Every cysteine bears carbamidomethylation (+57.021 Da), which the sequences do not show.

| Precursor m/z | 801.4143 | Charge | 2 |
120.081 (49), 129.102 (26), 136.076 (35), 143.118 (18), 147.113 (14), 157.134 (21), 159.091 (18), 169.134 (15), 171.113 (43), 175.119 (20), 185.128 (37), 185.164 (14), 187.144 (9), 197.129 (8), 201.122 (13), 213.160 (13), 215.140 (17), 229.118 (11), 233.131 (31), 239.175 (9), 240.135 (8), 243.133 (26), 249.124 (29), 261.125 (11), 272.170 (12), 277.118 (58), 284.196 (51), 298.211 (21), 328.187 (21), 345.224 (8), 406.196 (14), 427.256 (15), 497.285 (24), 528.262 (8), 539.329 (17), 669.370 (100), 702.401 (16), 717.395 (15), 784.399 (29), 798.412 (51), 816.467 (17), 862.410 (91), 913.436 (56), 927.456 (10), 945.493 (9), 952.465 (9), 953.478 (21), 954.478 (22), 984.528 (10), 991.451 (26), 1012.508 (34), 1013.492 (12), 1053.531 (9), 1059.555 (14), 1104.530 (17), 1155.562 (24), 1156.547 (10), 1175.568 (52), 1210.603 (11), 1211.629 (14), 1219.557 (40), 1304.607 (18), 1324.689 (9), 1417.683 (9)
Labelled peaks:
- imm(Y), 136.076
- a2, 157.134
- y1, 175.119
- b2, 185.128
- y2, 272.170
- b3, 298.211
- internal LEY, 406.196
- b4, 427.256
- y6, 669.370
- y7, 784.399
- y8, 913.436
- y9, 1012.508
- y10, 1175.568
- y11, 1304.607
- y12, 1417.683
Possible peptides:
* AILEYVEDPTQAPR, confident, 99%
Elemental formula: C71H112N18O24 | Theoretical neutral mass: 1600.8097 Da | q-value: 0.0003 | Protein's organism: Sordaria macrospora

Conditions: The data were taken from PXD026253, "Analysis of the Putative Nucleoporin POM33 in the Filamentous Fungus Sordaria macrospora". Sample source (organism): Sordaria macrospora. Sample conditions: material: mycelium; medium: biomalt maize medium (BMM), liquid; time: 3 days growth; extract: anti-TagRFP-T pulldown, in-gel tryptic digest. For digestion, trypsin was used. Which instrument? Q Exactive HF. Fragment peaks have been charge-reduced to 1+ wherever their charge could be determined.